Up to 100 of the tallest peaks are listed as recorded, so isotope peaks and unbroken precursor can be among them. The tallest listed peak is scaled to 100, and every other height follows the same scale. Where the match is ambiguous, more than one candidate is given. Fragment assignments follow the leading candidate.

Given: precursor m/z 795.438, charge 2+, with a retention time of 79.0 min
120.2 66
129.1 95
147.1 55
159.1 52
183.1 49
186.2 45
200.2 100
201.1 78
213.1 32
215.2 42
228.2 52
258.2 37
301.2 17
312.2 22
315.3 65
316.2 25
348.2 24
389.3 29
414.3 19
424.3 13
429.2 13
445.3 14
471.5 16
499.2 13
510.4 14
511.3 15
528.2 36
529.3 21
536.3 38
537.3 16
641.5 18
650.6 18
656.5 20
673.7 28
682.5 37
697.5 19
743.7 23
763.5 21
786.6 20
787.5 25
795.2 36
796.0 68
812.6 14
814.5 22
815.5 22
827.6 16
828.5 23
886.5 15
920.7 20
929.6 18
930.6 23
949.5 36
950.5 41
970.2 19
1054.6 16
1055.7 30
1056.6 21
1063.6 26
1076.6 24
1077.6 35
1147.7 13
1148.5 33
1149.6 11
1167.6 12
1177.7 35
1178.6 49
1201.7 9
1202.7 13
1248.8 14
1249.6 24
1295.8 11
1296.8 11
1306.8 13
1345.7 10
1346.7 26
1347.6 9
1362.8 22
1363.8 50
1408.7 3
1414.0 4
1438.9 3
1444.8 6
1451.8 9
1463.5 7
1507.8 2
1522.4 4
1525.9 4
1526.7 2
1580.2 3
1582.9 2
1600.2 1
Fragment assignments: y1 (147.1), y3 (389.3), y4 (536.3), y6 (763.5), y7 (949.5), y9 (1177.7), y11 (1362.8), b2 (228.2), b5 (528.2), b6 (641.5), b7 (827.6), b7(2+) (414.3), b8(2+) (471.5), b9 (1054.6), b10 (1201.7), y1-H2O (129.1), y2-H2O (258.2), y11-NH3 (1345.7), b5-NH3 (511.3), b11-H2O (1296.8), a2 (200.2), parent-H2O(2+) (786.6), Imm-F (120.2), Imm-W (159.1), y4+i (537.3)
Peptide candidates:
* NLGKDIWNIFLEK, very high
Calculated monoisotopic mass: 1588.8613 Da; Bond coverage: 9 of 12; Taxon: Mus musculus; Measured neutral mass: 1588.861 Da

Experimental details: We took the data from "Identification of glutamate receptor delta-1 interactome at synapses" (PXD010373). Sample from Mus musculus. Cleavage enzyme: trypsin. Run on Orbitrap Fusion Lumos, fragmented with HCD. MS2 resolution: low (0.5 m/z tolerance).